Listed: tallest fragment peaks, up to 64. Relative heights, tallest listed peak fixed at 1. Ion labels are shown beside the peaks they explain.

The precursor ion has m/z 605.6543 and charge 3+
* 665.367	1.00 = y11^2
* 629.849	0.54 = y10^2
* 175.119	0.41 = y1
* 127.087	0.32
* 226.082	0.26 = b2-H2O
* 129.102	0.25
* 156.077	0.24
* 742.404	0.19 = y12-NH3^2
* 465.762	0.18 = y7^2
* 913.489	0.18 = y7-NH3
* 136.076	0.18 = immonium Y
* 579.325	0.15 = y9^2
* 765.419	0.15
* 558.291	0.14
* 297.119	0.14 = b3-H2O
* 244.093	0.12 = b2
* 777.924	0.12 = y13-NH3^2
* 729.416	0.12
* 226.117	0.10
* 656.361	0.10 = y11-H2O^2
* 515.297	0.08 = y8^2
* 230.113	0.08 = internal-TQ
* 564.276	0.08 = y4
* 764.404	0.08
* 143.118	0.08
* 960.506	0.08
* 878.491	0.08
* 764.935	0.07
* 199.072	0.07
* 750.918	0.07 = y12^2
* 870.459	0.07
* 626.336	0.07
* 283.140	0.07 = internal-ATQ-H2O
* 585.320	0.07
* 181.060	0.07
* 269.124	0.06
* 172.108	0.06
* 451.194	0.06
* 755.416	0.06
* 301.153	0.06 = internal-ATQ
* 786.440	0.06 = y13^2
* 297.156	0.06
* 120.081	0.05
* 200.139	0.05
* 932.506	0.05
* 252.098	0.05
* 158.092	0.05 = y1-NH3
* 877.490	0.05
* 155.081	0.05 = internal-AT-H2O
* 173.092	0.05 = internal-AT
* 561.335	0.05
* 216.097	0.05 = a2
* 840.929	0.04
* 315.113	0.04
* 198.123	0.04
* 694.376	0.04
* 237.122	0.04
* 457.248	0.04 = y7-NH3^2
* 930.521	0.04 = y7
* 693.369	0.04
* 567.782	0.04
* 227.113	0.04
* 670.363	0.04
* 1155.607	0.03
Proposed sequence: ENAK[+43.0058]ATQVPLRPYER
Match probability: 0.90
Lower-ranked matches: none
Calculated monoisotopic mass: 1813.9435 Da; Explained intensity: 59%; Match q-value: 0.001; Source protein: DM10 domain-containing protein (PTSG_01492, F2U0H9); Residues: 195-209; Species: Salpingoeca rosetta; Neutral mass: 1813.941 Da; Order not fixed by the main ion series: E1-N2, P9-R11, P12-E14

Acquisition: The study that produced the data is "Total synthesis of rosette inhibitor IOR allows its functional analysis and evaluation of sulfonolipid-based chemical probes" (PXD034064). Proteins were subjected to digestion with trypsin.